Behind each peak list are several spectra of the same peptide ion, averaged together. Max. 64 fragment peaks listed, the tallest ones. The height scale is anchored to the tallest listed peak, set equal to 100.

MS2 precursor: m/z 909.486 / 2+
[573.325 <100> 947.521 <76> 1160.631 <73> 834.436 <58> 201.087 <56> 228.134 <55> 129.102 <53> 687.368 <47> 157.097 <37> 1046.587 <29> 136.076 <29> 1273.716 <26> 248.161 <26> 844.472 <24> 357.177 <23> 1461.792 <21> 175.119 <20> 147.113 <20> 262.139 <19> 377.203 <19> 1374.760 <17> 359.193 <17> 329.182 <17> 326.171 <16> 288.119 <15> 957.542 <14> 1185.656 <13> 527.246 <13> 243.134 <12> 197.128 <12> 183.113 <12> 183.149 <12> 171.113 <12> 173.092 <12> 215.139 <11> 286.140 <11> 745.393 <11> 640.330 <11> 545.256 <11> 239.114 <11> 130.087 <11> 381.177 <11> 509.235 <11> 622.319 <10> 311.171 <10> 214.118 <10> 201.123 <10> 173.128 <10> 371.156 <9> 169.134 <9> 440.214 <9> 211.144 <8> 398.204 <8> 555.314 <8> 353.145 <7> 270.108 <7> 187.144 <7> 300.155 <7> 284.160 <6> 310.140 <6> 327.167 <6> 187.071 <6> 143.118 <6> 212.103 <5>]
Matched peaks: 147.113 [y1], 248.161 [y2], 377.203 [y3], 573.325 [y5], 687.368 [y6], 834.436 [y7], 947.521 [y8], 1046.587 [y9], 1160.631 [y10], 1273.716 [y11], 1374.760 [y12], 1461.792 [y13], 157.097 [b2], 228.134 [b3], 357.177 [b4], 545.256 [b6], 130.087 [y1-NH3], 359.193 [y3-H2O], 555.314 [y5-H2O], 527.246 [b6-H2O], 640.330 [b7-H2O], 129.102 [a2], 329.182 [a4], 143.118 [int(VA-CO)], 169.134 [int(PV-CO)], 171.113 [int(VA)], 173.092 [int(AE-CO)], 187.144 [int(TI-CO)], 197.128 [int(PV)], 201.087 [int(AE)], 212.103 [int(NP)], 214.118 [int(NV)], 215.139 [int(TI)], 270.108 [int(AES-H2O)], 288.119 [int(AES)], 300.155 [int(VAE)], 311.171 [int(NPV)], 326.171 [int(PVE)], 440.214 [int(NPVE)]
Suggested sequence: GVAESTINVIFNPVETK
Conf.: high
Calculated monoisotopic mass: 1816.9571 Da
Cleavages seen: 14 of 16
Taxon: Escherichia coli
Residues the ladder does not order: G1-V2, P13-V14

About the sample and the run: Taxonomy: Escherichia coli. Tandem mass spectra were obtained by HCD.